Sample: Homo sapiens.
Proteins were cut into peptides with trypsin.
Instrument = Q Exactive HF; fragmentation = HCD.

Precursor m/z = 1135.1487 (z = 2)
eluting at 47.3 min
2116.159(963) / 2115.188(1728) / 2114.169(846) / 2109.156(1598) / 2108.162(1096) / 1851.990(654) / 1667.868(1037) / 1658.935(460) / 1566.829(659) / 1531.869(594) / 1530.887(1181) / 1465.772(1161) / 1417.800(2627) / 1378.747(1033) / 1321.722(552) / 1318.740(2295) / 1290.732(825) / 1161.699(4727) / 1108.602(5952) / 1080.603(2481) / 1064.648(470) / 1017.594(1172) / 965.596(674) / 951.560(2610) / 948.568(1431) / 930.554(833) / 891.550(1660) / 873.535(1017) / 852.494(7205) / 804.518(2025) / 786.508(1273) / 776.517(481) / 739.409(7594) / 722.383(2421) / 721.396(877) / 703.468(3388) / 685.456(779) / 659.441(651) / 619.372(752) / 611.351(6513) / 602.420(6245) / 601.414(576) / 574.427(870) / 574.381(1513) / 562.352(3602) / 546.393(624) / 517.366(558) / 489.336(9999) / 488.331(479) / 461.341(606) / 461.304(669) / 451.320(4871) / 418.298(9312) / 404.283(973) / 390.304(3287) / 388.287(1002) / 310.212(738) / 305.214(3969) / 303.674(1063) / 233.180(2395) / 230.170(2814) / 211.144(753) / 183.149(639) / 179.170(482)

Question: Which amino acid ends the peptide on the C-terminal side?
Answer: K = lysine.

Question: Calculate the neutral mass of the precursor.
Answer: Neutral mass: 2268.283 Da; formula: (m/z − 1.00728) × 2.

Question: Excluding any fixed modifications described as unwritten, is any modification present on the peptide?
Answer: Yes; a TMTpro tag on the N-terminus, carbamidomethylation on C8, carbamidomethylation on C14 and a TMTpro tag on K15.

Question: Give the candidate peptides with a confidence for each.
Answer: (tmtpro)-LALTTSGC(cam)PLVIQC(cam)K(tmtpro)
Posterior probability: 99%

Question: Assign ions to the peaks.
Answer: y1 = 451.320; y2 = 611.351; y3 = 739.409; y4 = 852.494; y5 = 951.560; y6 = 1064.648; y7 = 1161.699; y8 = 1321.722; y9 = 1378.747; y10 = 1465.772; y11 = 1566.829; y12 = 1667.868; y14 = 1851.990; b1 = 418.298; b2 = 489.336; b3 = 602.420; b4 = 703.468; b5 = 804.518; b6 = 891.550; b7 = 948.568; b8 = 1108.602; b10 = 1318.740; b11 = 1417.800; b12 = 1530.887; b13 = 1658.935; y3-H2O = 721.396; y3-NH3 = 722.383; b4-H2O = 685.456; b5-H2O = 786.508; b6-H2O = 873.535; b7-H2O = 930.554; a1 = 390.304; a2 = 461.341; a3 = 574.427; a5 = 776.517; a8 = 1080.603; int. PL-CO = 183.149; int. PL = 211.144; int. PLV = 310.212; cleaved tag = 305.214

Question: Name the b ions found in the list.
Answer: b1, b2, b3, b4, b5, b6, b7, b8, b10, b11, b12 and b13.